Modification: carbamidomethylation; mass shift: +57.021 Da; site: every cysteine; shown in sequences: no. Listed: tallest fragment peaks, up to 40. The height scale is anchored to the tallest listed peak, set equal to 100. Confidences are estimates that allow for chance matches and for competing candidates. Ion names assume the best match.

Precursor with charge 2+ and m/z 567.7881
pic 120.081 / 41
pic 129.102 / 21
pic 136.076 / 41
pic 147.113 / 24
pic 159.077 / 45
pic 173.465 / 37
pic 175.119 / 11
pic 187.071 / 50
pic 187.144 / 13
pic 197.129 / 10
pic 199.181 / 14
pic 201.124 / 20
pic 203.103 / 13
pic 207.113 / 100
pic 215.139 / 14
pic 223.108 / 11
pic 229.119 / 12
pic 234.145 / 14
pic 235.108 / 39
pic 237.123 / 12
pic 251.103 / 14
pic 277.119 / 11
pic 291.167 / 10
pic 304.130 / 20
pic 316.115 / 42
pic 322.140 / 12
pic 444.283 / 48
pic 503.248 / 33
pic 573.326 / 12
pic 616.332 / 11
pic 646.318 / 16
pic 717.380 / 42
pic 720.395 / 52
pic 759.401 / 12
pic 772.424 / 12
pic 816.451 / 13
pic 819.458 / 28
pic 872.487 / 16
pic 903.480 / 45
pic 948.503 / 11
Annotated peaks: 147.113: y1 +K, 234.145: y2 +S, 444.283: y4 +PL, 573.326: y5 +E, 720.395: y6 +F, 819.458: y7 +V, 948.503: y8 +E, 187.071: b2 +DA, 316.115: b3 +E, 129.102: y1-H2O, 159.077: a2, 120.081: imm F
Peptide: DAEVFEPLSK
Certainty: 99%
PTMs: none; Elemental formula: C51H79N11O18; Calculated mass: 1133.5605 Da; Matched intensity: 39%; Cleavages seen: 7 of 9; Residues the ladder does not order: D1-A2, P7-L8

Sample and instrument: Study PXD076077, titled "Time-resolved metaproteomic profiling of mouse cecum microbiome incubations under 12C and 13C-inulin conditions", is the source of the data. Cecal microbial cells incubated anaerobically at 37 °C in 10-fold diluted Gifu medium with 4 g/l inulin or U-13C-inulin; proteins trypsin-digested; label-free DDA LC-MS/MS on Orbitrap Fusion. The digest was prepared with trypsin. Peptides were fragmented with HCD and the spectra were recorded on Orbitrap Fusion.